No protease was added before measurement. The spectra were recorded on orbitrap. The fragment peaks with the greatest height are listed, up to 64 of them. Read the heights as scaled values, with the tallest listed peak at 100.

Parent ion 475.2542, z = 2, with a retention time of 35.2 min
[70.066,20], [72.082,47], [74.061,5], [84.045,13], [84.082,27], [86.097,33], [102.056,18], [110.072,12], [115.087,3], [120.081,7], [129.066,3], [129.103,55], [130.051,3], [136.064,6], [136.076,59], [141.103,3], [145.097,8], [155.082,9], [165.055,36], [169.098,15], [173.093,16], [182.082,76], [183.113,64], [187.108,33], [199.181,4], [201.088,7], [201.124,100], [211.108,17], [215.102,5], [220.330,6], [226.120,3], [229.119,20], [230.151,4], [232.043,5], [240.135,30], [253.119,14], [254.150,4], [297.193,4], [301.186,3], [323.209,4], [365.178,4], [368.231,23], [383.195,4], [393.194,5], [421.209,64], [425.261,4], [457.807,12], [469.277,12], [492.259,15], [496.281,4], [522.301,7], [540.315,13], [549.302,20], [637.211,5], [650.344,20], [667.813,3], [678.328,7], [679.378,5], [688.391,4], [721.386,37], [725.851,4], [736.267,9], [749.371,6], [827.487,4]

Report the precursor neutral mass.
The calculation (m/z − 1.00728) × 2 returns 948.494 Da.

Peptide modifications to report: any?
None to report.

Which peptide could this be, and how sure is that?
EVATKPAAY, 0.99

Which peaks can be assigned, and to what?
70.066 (imm P), 72.082 (imm V), 74.061 (imm T), 84.045 (imm E-H2O), 84.082 (imm K-NH3), 102.056 (a1), 136.076 (imm Y), 141.103 (int PA-CO), 145.097 (int AT-CO), 155.082 (int AT-H2O), 169.098 (int PA), 173.093 (int AT), 182.082 (y1), 201.124 (a2), 211.108 (b2-H2O), 229.119 (b2), 230.151 (int TK), 240.135 (int PAA), 253.119 (y2), 297.193 (int KPA), 301.186 (int ATK), 368.231 (int KPAA), 383.195 (b4-H2O), 421.209 (y4), 549.302 (y5), 650.344 (y6), 679.378 (b7-H2O), 721.386 (y7)

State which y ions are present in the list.
y1, y2, y4, y5, y6 and y7.

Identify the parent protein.
Protein capicua homolog (CIC, Q96RK0), residues 288 to 296.

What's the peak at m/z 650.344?
The ion at m/z 650.344 is y6, corresponding to the last 6 residues (TKPAAY), charge 1+.

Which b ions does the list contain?
b2.